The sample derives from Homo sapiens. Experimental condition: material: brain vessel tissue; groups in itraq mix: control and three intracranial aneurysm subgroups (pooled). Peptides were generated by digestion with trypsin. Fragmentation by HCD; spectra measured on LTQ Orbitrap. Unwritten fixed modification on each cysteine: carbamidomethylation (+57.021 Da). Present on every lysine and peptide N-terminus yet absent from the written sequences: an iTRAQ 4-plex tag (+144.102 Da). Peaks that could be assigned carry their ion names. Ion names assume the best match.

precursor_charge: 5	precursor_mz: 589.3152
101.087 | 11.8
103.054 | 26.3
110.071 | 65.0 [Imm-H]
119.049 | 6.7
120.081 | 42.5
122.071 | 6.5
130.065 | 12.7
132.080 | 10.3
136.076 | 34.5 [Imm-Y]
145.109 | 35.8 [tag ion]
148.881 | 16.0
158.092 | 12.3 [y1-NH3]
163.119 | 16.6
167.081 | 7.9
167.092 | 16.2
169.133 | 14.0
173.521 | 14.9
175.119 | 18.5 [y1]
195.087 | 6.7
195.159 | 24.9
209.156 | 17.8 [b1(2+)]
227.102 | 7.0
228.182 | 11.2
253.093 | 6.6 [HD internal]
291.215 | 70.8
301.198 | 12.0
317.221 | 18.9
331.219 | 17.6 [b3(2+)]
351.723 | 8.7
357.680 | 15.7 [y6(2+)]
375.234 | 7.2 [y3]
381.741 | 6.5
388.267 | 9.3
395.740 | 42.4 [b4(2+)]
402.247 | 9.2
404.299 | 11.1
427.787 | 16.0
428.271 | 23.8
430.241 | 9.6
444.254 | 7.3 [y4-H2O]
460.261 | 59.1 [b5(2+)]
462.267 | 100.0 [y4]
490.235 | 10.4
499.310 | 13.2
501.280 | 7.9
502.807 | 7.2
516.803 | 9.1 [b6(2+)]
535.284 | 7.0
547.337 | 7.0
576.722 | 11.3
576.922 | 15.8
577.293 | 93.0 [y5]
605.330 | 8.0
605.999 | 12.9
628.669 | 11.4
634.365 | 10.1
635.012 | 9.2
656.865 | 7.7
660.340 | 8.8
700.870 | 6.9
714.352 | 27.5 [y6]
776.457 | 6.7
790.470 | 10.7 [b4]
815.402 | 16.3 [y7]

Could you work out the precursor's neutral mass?
Multiplying (m/z − 1.00728) by 5 gives a neutral mass of 2941.540 Da.

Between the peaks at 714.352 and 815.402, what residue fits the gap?
The distance between the peaks is 101.050, which fits the residue mass of threonine (T), 101.048.

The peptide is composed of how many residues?
The peptide is 21 residues long.

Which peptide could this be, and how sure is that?
KMLEEIM[+15.9949]KYEASILTHDSSIR, confident

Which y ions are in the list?
y1, y3, y4, y5, y6 and y7.

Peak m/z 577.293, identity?
m/z: 577.293 | Ion: y5 | Description: the last 5 residues (DSSIR), charge 1+

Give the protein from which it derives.
Fibrinogen gamma chain (FGG, P02679), residues 114 to 134.